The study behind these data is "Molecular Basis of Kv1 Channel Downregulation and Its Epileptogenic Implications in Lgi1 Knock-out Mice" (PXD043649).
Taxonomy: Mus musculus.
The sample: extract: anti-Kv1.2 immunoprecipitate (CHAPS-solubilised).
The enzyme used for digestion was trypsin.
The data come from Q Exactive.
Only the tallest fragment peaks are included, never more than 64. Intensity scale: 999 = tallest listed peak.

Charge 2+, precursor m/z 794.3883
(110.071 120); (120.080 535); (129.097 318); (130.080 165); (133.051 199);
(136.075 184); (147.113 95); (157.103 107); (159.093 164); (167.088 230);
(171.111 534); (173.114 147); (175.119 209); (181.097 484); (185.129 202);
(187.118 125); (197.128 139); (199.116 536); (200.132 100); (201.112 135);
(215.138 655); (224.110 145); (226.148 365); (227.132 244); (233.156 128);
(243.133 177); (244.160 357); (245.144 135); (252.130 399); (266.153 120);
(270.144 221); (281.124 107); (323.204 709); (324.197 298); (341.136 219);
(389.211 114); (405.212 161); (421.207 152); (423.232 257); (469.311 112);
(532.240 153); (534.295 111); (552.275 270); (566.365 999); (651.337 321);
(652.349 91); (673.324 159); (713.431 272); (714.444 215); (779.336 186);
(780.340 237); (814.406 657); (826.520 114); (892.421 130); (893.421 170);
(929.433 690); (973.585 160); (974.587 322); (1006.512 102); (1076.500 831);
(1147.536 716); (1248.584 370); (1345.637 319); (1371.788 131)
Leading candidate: ELPTAFDYVEFTR
Estimated probability: 0.99
Mods: none; Elemental formula: C74H106N16O23; Monoisotopic mass: 1586.7617 Da; Precursor error: +0.2 ppm; Intensity explained: 38%; Bond coverage: 10 of 12; From protein: Spectrin alpha chain, non-erythrocytic 1 (Sptan1, P16546); Taxon: Mus musculus; Observed mass: 1586.762 Da
Peak labels:
175.119	y1 +R
423.232	y3 +FT
552.275	y4 +E
651.337	y5 +V
814.406	y6 +Y
929.433	y7 +D
1076.500	y8 +F
1147.536	y9 +A
1248.584	y10 +T
1345.637	y11 +P
673.324	y11^2+
243.133	b2 +EL
215.138	a2
270.144	internal PTA
532.240	internal PTAFD
120.080	imm(F)
136.075	imm(Y)